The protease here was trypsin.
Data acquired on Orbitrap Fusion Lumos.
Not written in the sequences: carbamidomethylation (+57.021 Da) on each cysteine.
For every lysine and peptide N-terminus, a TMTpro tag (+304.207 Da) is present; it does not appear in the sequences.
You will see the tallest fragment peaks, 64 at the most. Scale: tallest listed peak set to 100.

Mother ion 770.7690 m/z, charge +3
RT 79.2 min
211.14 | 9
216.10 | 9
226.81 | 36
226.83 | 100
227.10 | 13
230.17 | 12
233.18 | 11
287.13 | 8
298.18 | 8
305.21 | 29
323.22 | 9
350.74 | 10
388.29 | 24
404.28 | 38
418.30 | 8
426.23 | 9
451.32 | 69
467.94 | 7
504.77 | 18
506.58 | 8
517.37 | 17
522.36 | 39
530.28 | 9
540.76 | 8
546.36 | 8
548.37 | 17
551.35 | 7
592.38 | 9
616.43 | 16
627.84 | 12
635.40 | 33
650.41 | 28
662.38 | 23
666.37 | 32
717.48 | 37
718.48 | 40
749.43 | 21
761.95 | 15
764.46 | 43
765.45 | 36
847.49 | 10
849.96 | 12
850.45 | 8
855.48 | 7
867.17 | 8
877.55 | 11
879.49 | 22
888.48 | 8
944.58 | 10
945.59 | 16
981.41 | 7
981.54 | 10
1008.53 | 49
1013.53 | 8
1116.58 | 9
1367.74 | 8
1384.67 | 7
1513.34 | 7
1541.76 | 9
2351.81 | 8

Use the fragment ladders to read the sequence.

The precursor m/z of 770.7690 at charge 3+ translates to a neutral mass of 2309.285 Da.

The y ions, taken from the C-terminus, build up from water plus a proton (19.018):
y1 451.32: +432.30 = K(+304.21)
y2 522.36: +71.04 = A
y3 650.41: +128.05 = Q
y4 764.46: +114.05 = N
y5 877.55: +113.09 = L/I
From the last y ion to the intact peptide (MH+): 1432.74 = a gap that this step does not resolve

b series, read from the N-terminus, starting from a proton (1.007):
b1 404.28: +403.27 = V with the terminal +304.21
b2 551.35: +147.07 = F
b3 666.37: +115.02 = D
b4 765.45: +99.08 = V
b5 879.49: +114.04 = N
b6 1008.53: +129.04 = E

b 1008.53 plus y 877.55 differs from the neutral mass plus two protons by 425.22 = a gap that this step does not resolve

Result: VFDVNE[gap 425.22]LNQAK, incomplete where a mass is shown. L is written for L/I.

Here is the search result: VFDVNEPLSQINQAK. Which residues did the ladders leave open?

PLSQ weighs 425.227, for the gap of 425.22.
Calculated mass 2309.288 Da; observed 2309.285 Da.

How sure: 99%
Peak labels: 451.32: y1; 522.36: y2; 650.41: y3; 764.46: y4; 877.55: y5; 404.28: b1; 551.35: b2; 666.37: b3; 765.45: b4; 879.49: b5; 1008.53: b6; 298.18: internal-PLS; 426.23: internal-PLSQ; 305.21: whole tag